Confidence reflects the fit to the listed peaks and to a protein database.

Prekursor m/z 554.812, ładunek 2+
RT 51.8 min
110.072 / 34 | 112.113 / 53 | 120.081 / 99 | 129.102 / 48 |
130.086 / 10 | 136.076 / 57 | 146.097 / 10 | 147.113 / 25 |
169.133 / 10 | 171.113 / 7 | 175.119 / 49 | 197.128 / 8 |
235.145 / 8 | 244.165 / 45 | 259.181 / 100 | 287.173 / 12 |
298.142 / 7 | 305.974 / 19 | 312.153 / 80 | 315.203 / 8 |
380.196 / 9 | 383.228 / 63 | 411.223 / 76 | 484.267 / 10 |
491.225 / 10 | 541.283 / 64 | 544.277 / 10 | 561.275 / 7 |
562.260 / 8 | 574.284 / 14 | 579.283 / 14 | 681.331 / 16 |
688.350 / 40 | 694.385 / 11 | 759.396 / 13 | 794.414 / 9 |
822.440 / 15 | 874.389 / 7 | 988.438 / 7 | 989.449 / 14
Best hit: (+26.02)-FLQEHLAPK
Chance of being right: 85%
Modified residues: an acetaldehyde adduct on the N-terminus; Calculated monoisotopic mass: 1107.6077 Da; Intensity explained: 41%; Bond coverage: 7 of 8; From protein: Isovaleryl-CoA dehydrogenase, mitochondrial (IVD, P26440); Taxon: Homo sapiens; Measured neutral mass: 1107.609 Da
Annotation: 147.11 = y1 | 244.17 = y2 | 315.20 = y3 | 694.39 = y6 | 822.44 = y7 | 287.17 = b2 | 544.28 = b4 | 681.33 = b5 | 794.41 = b6 | 129.10 = y1-H2O | 130.09 = y1-NH3 | 146.10 = a1 | 259.18 = a2 | 110.07 = imm(H) | 120.08 = imm(F)

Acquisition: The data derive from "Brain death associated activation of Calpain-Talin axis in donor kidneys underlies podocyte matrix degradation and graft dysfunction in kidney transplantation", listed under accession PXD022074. Species sampled: Homo sapiens. Recorded for this sample: run type: fraction series; material: kidney cortex biopsy, pooled; fraction: gel slice 15. enzyme=trypsin. The peptides were measured on Q Exactive HF.